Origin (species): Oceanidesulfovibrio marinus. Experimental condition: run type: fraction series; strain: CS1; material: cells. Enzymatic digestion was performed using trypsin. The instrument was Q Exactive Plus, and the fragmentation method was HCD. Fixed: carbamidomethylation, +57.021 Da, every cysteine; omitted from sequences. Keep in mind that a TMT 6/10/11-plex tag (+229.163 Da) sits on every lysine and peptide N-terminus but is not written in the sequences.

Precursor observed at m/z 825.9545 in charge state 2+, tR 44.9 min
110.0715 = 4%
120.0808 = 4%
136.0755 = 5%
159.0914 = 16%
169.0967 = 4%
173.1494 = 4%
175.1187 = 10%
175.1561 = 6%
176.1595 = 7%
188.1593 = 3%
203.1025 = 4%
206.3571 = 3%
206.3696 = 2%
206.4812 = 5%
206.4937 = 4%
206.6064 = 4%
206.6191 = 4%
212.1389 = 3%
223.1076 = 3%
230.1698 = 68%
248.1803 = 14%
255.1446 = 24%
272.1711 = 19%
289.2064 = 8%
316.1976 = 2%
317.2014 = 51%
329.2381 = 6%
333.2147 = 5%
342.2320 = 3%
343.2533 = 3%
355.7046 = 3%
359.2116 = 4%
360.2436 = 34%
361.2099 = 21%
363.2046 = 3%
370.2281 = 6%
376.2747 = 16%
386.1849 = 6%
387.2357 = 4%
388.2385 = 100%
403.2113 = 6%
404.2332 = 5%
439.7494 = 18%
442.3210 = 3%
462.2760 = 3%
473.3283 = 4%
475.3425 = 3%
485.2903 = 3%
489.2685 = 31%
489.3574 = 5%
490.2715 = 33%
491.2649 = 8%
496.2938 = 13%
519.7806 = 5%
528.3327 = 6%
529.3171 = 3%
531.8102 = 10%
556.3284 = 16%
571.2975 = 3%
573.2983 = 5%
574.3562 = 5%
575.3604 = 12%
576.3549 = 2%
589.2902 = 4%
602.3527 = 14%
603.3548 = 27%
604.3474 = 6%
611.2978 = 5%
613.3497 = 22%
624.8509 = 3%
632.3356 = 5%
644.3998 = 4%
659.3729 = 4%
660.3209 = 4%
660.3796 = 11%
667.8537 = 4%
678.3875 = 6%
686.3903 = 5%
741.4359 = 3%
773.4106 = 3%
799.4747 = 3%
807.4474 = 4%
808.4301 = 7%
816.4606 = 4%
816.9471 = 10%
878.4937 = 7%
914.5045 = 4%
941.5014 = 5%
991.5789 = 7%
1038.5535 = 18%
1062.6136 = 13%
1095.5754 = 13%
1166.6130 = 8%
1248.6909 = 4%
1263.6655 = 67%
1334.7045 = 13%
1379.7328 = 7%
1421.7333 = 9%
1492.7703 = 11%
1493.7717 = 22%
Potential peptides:
1. SAPAGPPAIAWMPR [confident]
Formula: C73[13C]4H120N19[15N]O18S
Theoretical neutral mass: 1649.8915 Da
Share of listed intensity explained: 57%
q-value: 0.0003
Observed mass: 1649.894 Da
Order not fixed by the main ion series: none
Annotation: 159.0914: imm W, 169.0967: int(AP), 175.1187: y1, 230.1698: cleaved tag, 255.1446: y2-NH3, 272.1711: y2, 289.2064: a1, 317.2014: b1, 360.2436: a2, 370.2281: b2-H2O, 386.1849: y3-NH3, 388.2385: b2, 403.2113: y3, 485.2903: b3, 519.7806: y9++, 528.3327: a4, 556.3284: b4, 589.2902: y4, 613.3497: b5, 632.3356: y12++, 660.3209: y5, 667.8537: y13++, 773.4106: y6, 807.4474: b7, 816.9471: prec-H2O++, 878.4937: b8, 941.5014: y8, 991.5789: b9, 1038.5535: y9, 1062.6136: b10, 1095.5754: y10, 1166.6130: y11, 1248.6909: b11, 1263.6655: y12, 1334.7045: y13, 1379.7328: b12